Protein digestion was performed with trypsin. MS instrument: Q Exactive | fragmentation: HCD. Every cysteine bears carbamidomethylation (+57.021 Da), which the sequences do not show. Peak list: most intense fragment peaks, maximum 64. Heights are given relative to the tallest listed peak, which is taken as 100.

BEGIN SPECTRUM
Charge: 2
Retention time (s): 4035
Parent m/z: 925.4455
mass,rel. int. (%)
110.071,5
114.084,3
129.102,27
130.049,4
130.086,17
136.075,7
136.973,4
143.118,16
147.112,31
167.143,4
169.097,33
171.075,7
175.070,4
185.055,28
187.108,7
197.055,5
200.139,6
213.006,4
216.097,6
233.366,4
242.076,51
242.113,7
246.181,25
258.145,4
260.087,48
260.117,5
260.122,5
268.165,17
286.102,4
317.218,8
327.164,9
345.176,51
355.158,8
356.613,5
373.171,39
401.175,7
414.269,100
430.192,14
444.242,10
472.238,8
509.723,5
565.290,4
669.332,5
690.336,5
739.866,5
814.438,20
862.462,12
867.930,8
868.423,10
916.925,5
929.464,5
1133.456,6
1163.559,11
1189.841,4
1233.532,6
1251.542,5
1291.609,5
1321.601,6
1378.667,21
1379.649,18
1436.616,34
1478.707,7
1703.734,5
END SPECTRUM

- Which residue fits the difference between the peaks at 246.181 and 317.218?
  Subtraction gives 71.037, which matches the residue mass of alanine (A) (71.037).

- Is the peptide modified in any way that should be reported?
  No, none.

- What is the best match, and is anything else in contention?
  DSGIVSQSFDERDPAVK - 0.99

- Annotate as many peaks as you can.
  {"414.269": "y4", "345.176": "a4", "242.076": "b3-18", "260.087": "b3", "373.171": "b4", "1436.616": "b13", "169.097": "int PA", "147.112": "y1", "185.055": "b2-18", "129.102": "y1-18", "246.181": "y2", "1378.667": "y12", "814.438": "y7", "268.165": "int PAV", "130.086": "y1-17", "1163.559": "y10", "444.242": "a5", "355.158": "b4-18", "867.930": "y16^2", "317.218": "y3", "472.238": "b5", "401.175": "int DER", "187.108": "int VS", "1321.601": "b12", "216.097": "int SQ", "929.464": "y8", "916.925": "prec-17^2", "175.070": "a2", "258.145": "int SGI"}

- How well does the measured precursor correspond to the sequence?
  The calculated m/z is 925.4500, so the error is -4.8 ppm.